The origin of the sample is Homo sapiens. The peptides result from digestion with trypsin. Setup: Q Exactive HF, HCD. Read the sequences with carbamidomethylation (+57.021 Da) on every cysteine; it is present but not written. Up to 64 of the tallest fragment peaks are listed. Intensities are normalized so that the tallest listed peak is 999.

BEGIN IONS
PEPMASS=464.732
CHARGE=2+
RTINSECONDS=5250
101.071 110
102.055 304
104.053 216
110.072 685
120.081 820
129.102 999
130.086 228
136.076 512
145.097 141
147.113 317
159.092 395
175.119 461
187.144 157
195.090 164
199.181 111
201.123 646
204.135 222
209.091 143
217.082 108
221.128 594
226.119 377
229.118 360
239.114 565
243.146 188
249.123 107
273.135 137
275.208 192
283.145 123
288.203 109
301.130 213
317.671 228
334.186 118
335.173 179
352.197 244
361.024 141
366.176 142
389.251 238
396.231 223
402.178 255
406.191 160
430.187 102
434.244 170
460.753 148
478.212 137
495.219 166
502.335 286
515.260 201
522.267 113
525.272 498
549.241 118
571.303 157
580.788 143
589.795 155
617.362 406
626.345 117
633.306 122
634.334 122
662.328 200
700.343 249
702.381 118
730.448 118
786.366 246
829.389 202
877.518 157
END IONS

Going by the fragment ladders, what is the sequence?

The precursor sits at m/z 464.732 with charge 2+, so the neutral mass is 927.449 Da.

Start at 19.018 (water plus a proton) and follow the y series from the C-terminus:
y1 147.113: +128.095 = K
y2 204.135: +57.022 = G
y3 335.173: +131.038 = M
y4 434.244: +99.071 = V
y5 571.303: +137.059 = H
y6 700.343: +129.040 = E
y7 829.389: +129.046 = E
Difference between MH+ and the last y ion: 99.07 = V

From a start of one proton (1.007), the b ions read from the N-terminal end:
b2 229.118: +228.111 = a gap (could be D + L/I, or E + V, or M + P, in either order)
b4 495.219: +266.101 = a gap (could be E + H, in either order)

The matched peptide is VEEHVMGK, calculated mass 927.448 Da.

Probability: 99%
Ions assigned:
102.06 → imm(E)
104.05 → imm(M)
110.07 → imm(H)
129.10 → y1-H2O
130.09 → y1-NH3
147.11 → y1
201.12 → a2
204.14 → y2
229.12 → b2
335.17 → y3
366.18 → internal EHV
406.19 → y7-H2O²⁺
434.24 → y4
495.22 → b4
571.30 → y5
700.34 → y6
829.39 → y7